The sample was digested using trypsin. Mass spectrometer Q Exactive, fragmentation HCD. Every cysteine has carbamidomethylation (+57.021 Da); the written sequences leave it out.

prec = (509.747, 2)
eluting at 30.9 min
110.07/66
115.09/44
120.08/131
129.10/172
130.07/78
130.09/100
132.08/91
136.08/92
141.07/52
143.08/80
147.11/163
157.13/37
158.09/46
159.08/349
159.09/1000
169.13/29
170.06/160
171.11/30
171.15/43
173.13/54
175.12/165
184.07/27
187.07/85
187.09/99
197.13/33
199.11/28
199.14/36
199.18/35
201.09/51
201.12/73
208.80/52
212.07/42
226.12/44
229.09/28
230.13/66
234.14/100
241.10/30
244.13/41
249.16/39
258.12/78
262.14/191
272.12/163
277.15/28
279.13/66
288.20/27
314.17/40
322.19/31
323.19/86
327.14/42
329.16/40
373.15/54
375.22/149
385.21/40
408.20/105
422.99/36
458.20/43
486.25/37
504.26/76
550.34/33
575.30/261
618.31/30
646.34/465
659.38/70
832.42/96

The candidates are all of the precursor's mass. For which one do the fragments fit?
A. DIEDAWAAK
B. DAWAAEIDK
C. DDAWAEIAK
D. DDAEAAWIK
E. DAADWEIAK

Chosen: B (DAWAAEIDK).

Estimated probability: 99%
Fragment ions: 159.09 Imm-W; 646.34 y6; 159.08 a2; 575.30 y5; 262.14 y2; 129.10 y1-18; 147.11 y1; 272.12 AAE internal; 375.22 y3; 408.20 y7-17^2; 130.09 y1-17; 832.42 y7; 187.07 b2; 143.08 AA internal; 258.12 AW internal; 504.26 y4; 230.13 AW-28 internal; 373.15 b3; 201.09 AE internal; 115.09 AA-28 internal; 458.20 WAAE internal; 244.13 y2-18; 329.16 AWA internal; 314.17 AEI internal; 385.21 AAEI internal; 486.25 y4-18